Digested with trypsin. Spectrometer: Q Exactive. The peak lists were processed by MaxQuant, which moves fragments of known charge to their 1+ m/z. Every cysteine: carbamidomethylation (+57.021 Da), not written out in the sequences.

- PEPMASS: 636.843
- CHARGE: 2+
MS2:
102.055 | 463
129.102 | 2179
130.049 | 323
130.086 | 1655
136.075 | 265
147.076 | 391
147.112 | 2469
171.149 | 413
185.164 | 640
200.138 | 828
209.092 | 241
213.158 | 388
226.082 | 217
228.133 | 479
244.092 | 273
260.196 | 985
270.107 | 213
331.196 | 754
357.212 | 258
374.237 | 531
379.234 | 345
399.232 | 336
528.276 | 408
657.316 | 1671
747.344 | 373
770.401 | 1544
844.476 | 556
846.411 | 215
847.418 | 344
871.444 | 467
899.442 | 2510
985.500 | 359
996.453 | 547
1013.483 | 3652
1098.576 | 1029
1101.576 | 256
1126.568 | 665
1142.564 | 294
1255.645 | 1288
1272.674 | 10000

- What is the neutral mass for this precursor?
  Subtract 1.00728 from the m/z and multiply the result by 2: 1271.671 Da.

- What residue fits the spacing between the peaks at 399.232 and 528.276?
  gap=129.044; residue=glutamate (E); residue mass=129.043

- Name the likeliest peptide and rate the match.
  * RLEEELENLK | 0.99

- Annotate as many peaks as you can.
  1272.674 parent
1013.483 b8
899.442 b7
147.112 y1
129.102 y1-H2O
657.316 b5
130.086 y1-NH3
770.401 b6
1098.576 a9
260.196 y2
200.138 int(NL-CO)
1126.568 b9
996.453 b8-NH3
374.237 y3
228.133 int(NL)
871.444 a7
102.055 immonium E
528.276 b4
399.232 b3
244.092 int(EN)
357.212 y3-NH3
226.082 int(EN-H2O)